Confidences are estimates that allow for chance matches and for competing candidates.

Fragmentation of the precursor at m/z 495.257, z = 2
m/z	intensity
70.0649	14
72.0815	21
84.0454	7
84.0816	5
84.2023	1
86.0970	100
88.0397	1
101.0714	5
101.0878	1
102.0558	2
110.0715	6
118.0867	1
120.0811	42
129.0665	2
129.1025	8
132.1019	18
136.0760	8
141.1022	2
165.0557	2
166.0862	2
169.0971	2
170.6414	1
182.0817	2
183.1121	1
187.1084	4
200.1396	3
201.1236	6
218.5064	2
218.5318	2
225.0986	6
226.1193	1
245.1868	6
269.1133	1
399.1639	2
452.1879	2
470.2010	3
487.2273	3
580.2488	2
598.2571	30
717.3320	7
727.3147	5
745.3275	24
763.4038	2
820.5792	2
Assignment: SHSSAQFLI (confident, 99%)
Elemental formula: C44H68N12O14
Calculated monoisotopic mass: 988.4978 Da
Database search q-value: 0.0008
Protein: Protein O-GlcNAcase (OGA, O60502)
Organism: Homo sapiens
Interpreted peaks: 132.1019 (y1+) | 245.1868 (y2+) | 225.0986 (b2+) | 399.1639 (b4+) | 470.2010 (b5+) | 598.2571 (b6+) | 745.3275 (b7+) | 452.1879 (b5-H2O+) | 580.2488 (b6-H2O+) | 727.3147 (b7-H2O+) | 717.3320 (a7+) | 84.0454 (immonium Q-NH3) | 86.0970 (immonium L/I) | 101.0714 (immonium Q) | 110.0715 (immonium H) | 120.0811 (immonium F)

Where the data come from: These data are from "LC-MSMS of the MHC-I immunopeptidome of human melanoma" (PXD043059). Sampled organism(s): Homo sapiens. Sample conditions: extract: MHC class I immunoprecipitated peptides. No protease step here; the peptides were measured undigested. Which instrument? orbitrap.